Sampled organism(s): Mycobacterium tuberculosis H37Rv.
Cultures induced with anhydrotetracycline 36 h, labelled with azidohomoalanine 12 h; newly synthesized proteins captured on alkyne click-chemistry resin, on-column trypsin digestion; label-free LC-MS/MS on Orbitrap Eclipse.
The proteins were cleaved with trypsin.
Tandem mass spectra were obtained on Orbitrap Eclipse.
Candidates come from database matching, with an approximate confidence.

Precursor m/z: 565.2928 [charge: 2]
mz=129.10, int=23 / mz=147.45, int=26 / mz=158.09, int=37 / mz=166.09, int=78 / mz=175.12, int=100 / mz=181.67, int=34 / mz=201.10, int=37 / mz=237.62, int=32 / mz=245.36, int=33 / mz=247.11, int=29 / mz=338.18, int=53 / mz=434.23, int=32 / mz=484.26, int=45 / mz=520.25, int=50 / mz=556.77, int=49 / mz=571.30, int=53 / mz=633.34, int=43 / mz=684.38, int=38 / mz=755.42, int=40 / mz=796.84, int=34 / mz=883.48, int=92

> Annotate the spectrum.
158.09 (y1-NH3), 175.12 (y1), 247.11 (b2), 338.18 (int. LSH), 484.26 (y4), 571.30 (y5), 684.38 (y6), 755.42 (y7), 883.48 (y8)

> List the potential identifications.
VM[+15.9949]QALSHTAR
Est. probability: 99%
Other possibilities: nothing close

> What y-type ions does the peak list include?
y1, y4, y5, y6, y7 and y8.

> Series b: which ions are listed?
b2.